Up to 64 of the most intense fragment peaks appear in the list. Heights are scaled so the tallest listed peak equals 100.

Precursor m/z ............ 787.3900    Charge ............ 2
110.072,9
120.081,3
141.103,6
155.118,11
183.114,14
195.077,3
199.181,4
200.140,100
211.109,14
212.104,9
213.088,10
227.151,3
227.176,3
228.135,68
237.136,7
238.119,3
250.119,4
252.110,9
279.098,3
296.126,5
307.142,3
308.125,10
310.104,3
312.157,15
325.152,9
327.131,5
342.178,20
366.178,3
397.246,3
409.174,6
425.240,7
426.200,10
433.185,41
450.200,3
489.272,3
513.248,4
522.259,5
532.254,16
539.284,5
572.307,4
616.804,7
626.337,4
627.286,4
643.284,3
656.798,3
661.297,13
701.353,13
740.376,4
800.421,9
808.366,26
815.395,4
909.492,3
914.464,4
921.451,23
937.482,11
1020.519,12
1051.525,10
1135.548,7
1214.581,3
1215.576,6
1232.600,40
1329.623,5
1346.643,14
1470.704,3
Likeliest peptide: NINPDVLFEVHNY
How sure: confident, 99%
Competing matches: none
Mods: none
Calculated monoisotopic mass: 1572.7573 Da
Explained intensity: 79%
Bond coverage: 10 of 12
Neutral mass: 1572.765 Da
Stretches of unproven order: N1-I2, N12-Y13
Matched peaks: 296.126 = y2, 433.185 = y3, 532.254 = y4, 661.297 = y5, 808.366 = y6, 921.451 = y7, 1020.519 = y8, 1135.548 = y9, 1232.600 = y10, 616.804 = y10(2+), 1346.643 = y11, 228.135 = b2, 342.178 = b3, 279.098 = y2-17, 643.284 = y5-18, 1214.581 = y10-18, 1215.576 = y10-17, 1329.623 = y11-17, 211.109 = b2-17, 325.152 = b3-17, 200.140 = a2, 212.104 = int NP, 213.088 = int PD, 237.136 = int VH, 252.110 = int HN, 312.157 = int PDV, 327.131 = int NPD, 366.178 = int EVH, 425.240 = int PDVL, 426.200 = int NPDV, 489.272 = int VLFE, 513.248 = int FEVH, 572.307 = int PDVLF, 701.353 = int PDVLFE, 110.072 = Imm-H, 120.081 = Imm-F

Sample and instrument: The sample was taken from Homo sapiens. MS/MS fragmentation: HCD.